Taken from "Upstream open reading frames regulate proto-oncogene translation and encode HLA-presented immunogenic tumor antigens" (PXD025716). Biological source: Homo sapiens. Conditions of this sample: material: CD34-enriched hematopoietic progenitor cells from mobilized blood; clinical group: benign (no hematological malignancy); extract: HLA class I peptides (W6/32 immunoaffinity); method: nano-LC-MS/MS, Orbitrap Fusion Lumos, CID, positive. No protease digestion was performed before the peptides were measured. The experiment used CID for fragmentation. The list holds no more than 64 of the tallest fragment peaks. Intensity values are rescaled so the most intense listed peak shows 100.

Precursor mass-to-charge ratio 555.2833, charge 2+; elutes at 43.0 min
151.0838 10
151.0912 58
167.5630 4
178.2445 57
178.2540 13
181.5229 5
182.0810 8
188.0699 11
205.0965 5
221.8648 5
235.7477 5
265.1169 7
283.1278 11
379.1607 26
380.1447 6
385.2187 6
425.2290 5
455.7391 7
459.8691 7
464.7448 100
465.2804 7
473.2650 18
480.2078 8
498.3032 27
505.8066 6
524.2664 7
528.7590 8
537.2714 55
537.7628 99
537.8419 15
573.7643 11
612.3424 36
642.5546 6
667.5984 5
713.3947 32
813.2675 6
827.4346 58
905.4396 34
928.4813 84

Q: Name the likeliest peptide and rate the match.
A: RLDINTNTY (secure)

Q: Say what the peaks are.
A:
182.0810,y1
265.1169,y2-H2O
283.1278,y2
379.1607,y3-H2O
380.1447,y3-NH3
385.2187,b3
455.7391,b8-H2O^2
464.7448,b8^2
480.2078,y4-H2O
498.3032,b4
612.3424,b5
713.3947,b6
827.4346,b7
928.4813,b8

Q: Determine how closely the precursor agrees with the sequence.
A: m/z calculated: 555.2829. Resulting error: +0.7 ppm.

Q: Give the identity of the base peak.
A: m/z 464.7448 = b8^2; the first 8 residues (RLDINTNT), charge 2+.

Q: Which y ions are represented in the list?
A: y1 and y2.

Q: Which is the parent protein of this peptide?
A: Nucleotide exchange factor SIL1 (SIL1, Q9H173), residues 118 to 126.